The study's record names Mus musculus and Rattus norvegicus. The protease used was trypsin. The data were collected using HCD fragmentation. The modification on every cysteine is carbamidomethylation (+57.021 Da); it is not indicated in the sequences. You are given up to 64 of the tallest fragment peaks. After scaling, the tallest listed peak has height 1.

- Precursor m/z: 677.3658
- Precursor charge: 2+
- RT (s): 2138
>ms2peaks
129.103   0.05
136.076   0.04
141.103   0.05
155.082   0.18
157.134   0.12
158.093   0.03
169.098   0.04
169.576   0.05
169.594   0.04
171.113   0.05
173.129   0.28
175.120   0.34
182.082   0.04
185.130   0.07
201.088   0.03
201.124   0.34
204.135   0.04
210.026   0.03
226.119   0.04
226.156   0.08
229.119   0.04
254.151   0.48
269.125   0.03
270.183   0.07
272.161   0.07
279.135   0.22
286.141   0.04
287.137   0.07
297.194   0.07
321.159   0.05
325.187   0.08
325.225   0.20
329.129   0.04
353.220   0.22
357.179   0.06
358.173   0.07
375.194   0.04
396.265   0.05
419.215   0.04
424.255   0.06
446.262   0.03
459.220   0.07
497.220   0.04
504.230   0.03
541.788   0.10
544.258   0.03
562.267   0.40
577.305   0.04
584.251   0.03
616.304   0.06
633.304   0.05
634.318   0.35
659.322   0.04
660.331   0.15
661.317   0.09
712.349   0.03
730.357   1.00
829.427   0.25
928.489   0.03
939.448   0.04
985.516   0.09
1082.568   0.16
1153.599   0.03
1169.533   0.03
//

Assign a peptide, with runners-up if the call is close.
TVAPGVVPAPCASK
Estimated probability: 99%

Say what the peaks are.
y_7+: 730.36
b_3-H2O+: 254.15
y_5+: 562.27
b_2+: 201.12
a_2+: 173.13
y_8+: 829.43
internal-PGVV: 353.22
internal-PG: 155.08
y_11+: 1082.57
y_11++: 541.79
y_10+: 985.52
internal-VAPG: 325.19
b_3+: 272.16
y_6+: 633.30
internal-AP-CO: 141.10
internal-VA: 171.11
y_1-H2O+: 129.10
internal-AP: 169.10
internal-APG: 226.12
internal-APC: 329.13
y_12++: 577.31
internal-PAPCA: 497.22
internal-PAPCAS: 584.25
y_9+: 928.49
y_12+: 1153.60
y_7-H2O+: 712.35
y_5-H2O+: 544.26